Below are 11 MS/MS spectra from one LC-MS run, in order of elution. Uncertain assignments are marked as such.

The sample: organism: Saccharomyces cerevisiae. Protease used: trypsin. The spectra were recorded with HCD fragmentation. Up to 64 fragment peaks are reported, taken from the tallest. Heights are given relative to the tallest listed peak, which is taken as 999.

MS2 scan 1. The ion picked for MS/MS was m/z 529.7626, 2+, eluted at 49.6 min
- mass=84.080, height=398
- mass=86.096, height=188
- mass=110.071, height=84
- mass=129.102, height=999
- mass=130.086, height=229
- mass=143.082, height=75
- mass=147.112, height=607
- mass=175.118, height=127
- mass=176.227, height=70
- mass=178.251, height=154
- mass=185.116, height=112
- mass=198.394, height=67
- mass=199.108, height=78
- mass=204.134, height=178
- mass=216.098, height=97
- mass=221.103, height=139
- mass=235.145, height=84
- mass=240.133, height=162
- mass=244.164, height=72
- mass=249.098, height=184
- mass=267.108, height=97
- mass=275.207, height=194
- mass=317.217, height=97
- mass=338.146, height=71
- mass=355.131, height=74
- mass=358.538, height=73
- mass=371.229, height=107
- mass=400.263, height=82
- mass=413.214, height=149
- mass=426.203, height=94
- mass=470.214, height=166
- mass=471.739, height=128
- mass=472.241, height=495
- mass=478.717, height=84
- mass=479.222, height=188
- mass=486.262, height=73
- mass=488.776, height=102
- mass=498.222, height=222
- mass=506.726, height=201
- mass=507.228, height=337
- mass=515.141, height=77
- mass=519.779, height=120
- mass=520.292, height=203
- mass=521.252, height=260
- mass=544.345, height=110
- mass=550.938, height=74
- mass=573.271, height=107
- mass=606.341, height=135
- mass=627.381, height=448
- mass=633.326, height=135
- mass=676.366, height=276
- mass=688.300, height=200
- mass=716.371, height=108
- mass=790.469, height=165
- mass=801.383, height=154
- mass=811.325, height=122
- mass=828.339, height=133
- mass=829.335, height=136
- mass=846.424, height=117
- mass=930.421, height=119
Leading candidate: KEIDFC[+47.9847]KK [low]
Annotation:
84.080 → immonium K-NH3
86.096 → immonium L/I
129.102 → y1-H2O
130.086 → y1-NH3
147.112 → y1
240.133 → b2-H2O
275.207 → y2
371.229 → b3
426.203 → y3
486.262 → b4
521.252 → prec-NH3^2+
573.271 → y4
633.326 → b5
688.300 → y5
801.383 → y6
930.421 → y7

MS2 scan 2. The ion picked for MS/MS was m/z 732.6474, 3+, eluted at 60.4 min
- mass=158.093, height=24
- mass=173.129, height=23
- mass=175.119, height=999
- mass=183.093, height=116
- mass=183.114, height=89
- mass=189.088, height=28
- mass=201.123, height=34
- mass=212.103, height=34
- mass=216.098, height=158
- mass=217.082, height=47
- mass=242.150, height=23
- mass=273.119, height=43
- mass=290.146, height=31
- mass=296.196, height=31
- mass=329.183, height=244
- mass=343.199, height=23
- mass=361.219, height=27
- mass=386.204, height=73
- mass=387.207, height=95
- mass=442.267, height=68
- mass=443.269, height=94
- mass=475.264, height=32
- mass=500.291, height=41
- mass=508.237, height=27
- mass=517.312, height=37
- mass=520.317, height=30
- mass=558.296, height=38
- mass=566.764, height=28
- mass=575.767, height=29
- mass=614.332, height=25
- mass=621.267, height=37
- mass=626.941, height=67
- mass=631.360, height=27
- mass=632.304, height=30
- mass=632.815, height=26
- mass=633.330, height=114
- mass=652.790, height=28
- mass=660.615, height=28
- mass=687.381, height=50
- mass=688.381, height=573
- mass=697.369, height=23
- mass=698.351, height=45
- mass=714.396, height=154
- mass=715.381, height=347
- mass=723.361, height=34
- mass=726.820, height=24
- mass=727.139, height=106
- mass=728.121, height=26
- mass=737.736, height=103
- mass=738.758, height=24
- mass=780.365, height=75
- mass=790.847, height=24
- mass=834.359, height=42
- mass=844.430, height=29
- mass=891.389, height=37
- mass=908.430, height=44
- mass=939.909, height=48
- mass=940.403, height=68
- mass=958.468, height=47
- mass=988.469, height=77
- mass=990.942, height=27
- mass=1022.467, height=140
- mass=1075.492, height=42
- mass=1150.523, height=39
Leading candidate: SETPNSEFSSN[+0.9840]SLQHC[+71.0371]NSR [low]; SETPNSEFSSNSLQHC[+71.0371]N[+0.9840]SR [very low]
Annotation for the leading candidate:
158.093 → y1-NH3
175.119 → y1
189.088 → a2
217.082 → b2
329.183 → SLQ internal
508.237 → y8^2+
626.941 → y16^3+
652.790 → y11^2+
790.847 → y13^2+
834.359 → y14^2+
891.389 → y15^2+
939.909 → y16^2+
940.403 → y16^2+ isotope

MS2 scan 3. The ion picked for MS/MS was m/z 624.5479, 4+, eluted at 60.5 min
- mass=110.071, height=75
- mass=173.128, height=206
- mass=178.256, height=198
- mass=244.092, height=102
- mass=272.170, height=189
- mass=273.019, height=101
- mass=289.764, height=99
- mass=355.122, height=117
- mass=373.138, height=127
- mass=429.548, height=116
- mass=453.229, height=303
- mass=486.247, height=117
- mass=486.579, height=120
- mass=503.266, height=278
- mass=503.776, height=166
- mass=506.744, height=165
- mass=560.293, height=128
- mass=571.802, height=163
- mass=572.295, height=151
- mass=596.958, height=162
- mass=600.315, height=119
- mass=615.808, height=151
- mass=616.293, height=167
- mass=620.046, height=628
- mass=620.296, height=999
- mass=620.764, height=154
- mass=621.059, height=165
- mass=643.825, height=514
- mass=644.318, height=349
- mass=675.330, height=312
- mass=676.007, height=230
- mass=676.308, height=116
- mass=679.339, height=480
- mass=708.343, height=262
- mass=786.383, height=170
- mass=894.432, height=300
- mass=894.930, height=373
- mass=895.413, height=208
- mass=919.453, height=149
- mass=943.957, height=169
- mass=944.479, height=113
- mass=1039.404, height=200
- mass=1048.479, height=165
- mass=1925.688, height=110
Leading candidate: EENVHVSEDVAGSHGSFTNARPR [very high]
Annotation:
110.071 → immonium H
244.092 → EN internal
272.170 → y2
355.122 → b3-H2O
373.138 → b3
429.548 → y12^3+
453.229 → y13^3+
486.247 → y14^3+
486.579 → y14^3+ isotope
503.266 → y9^2+
571.802 → y10^2+
620.046 → prec-H2O^4+
620.296 → prec-NH3^4+
643.825 → y12^2+
675.330 → y19^3+
679.339 → y13^2+
708.343 → b6
786.383 → y15^2+
894.432 → y17^2+
894.930 → y17^2+ isotope
943.957 → y18^2+

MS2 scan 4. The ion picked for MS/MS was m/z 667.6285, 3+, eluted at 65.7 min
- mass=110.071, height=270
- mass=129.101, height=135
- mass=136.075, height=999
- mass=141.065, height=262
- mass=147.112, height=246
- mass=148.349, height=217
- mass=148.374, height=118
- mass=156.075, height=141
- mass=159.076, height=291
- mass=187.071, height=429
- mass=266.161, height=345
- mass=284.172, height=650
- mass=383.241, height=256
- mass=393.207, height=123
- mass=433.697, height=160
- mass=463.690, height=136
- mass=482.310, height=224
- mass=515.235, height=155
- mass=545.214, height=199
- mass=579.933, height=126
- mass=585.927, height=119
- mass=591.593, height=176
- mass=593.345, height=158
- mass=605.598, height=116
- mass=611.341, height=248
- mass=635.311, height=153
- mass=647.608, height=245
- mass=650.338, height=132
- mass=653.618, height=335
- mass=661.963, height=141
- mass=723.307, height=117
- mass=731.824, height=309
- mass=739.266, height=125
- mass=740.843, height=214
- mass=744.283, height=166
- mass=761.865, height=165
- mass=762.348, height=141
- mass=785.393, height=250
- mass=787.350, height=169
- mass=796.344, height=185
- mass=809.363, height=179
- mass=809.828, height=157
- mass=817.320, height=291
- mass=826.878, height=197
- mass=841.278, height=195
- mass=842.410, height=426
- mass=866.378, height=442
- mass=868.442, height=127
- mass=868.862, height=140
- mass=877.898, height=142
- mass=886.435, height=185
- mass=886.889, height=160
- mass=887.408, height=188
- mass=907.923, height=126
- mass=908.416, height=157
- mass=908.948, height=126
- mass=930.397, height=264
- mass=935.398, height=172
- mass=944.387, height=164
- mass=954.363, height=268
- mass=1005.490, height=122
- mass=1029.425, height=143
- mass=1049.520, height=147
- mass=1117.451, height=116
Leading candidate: unassigned

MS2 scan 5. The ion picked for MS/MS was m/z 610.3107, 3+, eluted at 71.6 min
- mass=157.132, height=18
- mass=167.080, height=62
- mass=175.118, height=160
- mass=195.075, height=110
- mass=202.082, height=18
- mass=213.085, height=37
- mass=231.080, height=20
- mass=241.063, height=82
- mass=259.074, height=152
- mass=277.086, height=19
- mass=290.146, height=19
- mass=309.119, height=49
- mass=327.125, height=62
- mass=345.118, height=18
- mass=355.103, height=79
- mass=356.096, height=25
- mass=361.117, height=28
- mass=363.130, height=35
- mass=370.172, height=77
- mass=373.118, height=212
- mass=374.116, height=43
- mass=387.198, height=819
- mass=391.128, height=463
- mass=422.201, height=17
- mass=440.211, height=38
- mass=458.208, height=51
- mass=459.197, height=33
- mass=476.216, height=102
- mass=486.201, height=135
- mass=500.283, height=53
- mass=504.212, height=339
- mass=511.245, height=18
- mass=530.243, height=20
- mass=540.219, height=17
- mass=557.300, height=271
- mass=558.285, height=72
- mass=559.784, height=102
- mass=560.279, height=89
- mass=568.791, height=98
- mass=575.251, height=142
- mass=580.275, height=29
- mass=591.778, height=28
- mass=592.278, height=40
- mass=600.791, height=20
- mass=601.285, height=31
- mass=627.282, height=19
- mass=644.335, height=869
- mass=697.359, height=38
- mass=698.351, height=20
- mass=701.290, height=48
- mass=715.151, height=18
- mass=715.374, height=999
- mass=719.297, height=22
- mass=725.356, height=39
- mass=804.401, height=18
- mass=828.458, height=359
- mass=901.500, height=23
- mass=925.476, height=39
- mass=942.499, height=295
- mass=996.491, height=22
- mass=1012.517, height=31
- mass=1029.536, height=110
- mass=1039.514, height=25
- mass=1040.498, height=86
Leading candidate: unknown

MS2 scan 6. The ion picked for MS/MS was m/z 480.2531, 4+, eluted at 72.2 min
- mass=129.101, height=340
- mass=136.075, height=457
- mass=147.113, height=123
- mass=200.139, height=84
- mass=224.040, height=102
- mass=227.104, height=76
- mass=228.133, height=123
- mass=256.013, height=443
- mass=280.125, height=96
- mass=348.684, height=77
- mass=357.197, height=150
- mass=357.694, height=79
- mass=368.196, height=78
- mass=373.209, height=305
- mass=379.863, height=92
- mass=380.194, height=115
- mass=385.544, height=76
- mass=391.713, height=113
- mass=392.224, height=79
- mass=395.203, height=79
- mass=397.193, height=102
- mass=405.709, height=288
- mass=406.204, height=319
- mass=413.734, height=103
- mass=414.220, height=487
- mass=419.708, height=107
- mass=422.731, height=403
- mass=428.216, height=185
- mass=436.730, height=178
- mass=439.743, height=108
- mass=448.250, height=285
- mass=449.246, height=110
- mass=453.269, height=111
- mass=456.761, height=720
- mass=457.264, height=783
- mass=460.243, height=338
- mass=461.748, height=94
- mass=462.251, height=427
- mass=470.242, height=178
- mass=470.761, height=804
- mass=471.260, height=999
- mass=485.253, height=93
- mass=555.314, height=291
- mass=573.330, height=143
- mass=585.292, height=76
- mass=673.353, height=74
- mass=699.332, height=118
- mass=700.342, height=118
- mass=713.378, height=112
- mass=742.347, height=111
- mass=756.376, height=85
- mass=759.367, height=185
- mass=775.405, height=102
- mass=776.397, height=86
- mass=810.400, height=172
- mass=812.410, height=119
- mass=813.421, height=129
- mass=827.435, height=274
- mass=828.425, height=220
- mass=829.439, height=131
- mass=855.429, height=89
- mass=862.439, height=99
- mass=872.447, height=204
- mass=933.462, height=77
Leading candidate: KGSKEDNLIAS[Dehydrated]GYLSPEK [very low]
Annotation:
129.101 → y1-H2O
136.075 → immonium Y
147.113 → y1
373.209 → y3
380.194 → b7^2+
428.216 → b8-NH3^2+
436.730 → b8^2+
460.243 → y4
555.314 → y5-H2O
573.330 → y5
673.353 → b13^2+
742.347 → b7-NH3
759.367 → b7
775.405 → y7-H2O
776.397 → y7-NH3
813.421 → b16-NH3^2+
855.429 → b8-NH3
862.439 → y8
872.447 → b8
933.462 → y9

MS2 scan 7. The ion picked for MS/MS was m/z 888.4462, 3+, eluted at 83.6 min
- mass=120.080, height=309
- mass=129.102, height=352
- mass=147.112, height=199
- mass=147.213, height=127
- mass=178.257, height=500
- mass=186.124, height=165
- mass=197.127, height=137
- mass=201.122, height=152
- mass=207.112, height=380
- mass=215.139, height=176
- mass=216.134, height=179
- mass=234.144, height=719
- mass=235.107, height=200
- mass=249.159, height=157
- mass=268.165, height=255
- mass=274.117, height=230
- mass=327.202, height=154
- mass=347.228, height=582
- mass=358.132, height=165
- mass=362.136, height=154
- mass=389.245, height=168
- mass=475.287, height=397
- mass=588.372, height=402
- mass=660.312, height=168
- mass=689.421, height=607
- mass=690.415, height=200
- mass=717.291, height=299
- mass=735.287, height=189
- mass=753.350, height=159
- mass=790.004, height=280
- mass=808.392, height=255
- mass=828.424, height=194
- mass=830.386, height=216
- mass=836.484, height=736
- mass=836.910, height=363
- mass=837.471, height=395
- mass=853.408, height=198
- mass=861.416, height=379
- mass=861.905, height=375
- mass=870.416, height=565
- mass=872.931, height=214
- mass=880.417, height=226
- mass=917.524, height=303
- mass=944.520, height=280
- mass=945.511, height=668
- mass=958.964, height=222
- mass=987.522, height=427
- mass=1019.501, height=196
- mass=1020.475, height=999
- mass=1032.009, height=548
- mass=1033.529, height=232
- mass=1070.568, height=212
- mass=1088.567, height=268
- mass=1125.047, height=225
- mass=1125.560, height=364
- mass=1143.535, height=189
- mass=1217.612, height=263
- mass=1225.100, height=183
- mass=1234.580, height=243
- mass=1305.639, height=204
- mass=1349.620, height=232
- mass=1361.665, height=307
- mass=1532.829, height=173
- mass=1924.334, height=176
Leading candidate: ITAESVFTAAPYNHEN[+0.9840]GIAC[+71.0371]INKK [moderate]; ITAESVFTAAPYN[+0.9840]HENGIAC[+71.0371]INKK [very low]
Annotation for the leading candidate:
120.080 → immonium F
129.102 → y1-H2O
147.112 → y1
197.127 → b2-H2O
215.139 → b2
268.165 → b3-H2O
389.245 → y3
836.910 → y14^2+
917.524 → y8
958.964 → b18^2+
1032.009 → y18^2+
1070.568 → b11-H2O
1088.567 → b11
1125.047 → y20^2+
1225.100 → y22^2+

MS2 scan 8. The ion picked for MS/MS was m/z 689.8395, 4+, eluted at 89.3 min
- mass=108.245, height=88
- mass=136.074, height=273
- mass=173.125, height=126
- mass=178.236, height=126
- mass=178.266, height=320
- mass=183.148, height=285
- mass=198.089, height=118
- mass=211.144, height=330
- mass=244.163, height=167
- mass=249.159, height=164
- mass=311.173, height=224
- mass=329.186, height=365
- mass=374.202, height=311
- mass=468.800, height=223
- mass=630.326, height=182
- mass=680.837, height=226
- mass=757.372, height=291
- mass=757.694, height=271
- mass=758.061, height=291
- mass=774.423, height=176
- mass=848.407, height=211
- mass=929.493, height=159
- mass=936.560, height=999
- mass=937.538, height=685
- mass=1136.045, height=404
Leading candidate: none found

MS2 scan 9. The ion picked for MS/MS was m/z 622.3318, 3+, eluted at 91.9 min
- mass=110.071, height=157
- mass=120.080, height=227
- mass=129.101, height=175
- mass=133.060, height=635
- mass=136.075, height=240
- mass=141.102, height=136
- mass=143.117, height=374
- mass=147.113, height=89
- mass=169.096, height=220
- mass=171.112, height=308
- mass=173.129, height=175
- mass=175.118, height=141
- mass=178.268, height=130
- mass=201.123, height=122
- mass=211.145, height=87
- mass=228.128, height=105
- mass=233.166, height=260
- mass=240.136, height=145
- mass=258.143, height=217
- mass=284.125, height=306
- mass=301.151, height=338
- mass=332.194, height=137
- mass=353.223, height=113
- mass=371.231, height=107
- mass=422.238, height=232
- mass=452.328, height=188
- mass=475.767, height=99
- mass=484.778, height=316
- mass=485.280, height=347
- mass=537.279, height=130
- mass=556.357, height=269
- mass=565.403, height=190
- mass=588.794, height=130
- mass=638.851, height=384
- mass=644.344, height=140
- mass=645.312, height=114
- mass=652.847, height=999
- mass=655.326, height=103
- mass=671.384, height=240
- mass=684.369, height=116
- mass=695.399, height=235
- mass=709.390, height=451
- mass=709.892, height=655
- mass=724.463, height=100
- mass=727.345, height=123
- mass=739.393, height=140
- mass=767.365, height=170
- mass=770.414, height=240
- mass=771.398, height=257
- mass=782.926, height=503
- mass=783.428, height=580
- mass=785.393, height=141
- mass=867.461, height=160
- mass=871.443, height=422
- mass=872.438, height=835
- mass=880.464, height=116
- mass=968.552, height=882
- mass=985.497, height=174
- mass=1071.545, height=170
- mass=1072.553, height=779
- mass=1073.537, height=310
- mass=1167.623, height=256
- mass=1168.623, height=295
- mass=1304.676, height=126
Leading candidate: KPILISAAEEDHIFPAN [high]
Annotation:
110.071 → immonium H
120.080 → immonium F
133.060 → y1
284.125 → y3-NH3
301.151 → y3
452.328 → b4
565.403 → b5
644.344 → b12-NH3^2+
652.847 → b12^2+
709.390 → b13^2+
709.892 → b13^2+ isotope
782.926 → b14^2+
783.428 → b14^2+ isotope
1167.623 → b11
1168.623 → b11 isotope
1304.676 → b12

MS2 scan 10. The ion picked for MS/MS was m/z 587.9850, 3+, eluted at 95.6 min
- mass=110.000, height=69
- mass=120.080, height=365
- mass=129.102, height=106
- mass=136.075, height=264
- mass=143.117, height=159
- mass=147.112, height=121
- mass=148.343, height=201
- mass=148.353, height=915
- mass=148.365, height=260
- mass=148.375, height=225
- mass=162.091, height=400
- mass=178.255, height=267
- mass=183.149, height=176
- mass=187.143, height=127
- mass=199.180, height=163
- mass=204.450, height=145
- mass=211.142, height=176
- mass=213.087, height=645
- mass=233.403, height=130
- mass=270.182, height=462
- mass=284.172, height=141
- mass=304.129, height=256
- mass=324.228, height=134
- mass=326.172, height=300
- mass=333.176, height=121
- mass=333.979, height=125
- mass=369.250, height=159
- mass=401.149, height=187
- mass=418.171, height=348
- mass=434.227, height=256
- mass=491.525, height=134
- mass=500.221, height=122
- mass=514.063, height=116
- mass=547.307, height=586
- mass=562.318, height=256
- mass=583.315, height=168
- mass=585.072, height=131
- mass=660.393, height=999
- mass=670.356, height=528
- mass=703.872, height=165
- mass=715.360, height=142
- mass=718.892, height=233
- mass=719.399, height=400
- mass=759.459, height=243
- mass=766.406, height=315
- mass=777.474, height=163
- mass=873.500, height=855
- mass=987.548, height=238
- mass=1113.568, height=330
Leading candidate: PDIPLITDNLSGIEHK [high]
Annotation:
129.102 → y1-H2O
147.112 → y1
213.087 → b2
284.172 → y2
324.228 → IPL internal
326.172 → b3
583.315 → y5
670.356 → y6
718.892 → y13^2+
719.399 → y13^2+ isotope
766.406 → y7-NH3
1113.568 → y10

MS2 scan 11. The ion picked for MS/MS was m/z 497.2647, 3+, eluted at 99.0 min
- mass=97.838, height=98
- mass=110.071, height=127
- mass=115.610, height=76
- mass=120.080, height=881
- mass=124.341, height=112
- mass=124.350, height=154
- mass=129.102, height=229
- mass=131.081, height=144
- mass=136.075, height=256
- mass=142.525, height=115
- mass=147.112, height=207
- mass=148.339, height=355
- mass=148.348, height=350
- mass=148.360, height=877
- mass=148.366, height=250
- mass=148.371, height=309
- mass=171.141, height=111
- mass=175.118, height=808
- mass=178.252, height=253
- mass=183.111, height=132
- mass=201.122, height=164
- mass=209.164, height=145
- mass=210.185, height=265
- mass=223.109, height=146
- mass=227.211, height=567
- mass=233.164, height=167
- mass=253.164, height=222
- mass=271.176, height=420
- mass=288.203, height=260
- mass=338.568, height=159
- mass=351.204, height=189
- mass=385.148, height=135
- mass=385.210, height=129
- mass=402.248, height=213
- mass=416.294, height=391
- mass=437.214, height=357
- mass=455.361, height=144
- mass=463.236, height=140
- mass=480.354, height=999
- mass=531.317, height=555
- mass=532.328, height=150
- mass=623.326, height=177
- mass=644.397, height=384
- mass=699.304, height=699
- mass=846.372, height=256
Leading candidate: HADIFDFIDIRK [very high]
Annotation:
110.071 → immonium H
120.080 → immonium F
129.102 → y1-H2O
147.112 → y1
416.294 → y3
437.214 → b4
531.317 → y4
644.397 → y5
699.304 → b6
846.372 → b7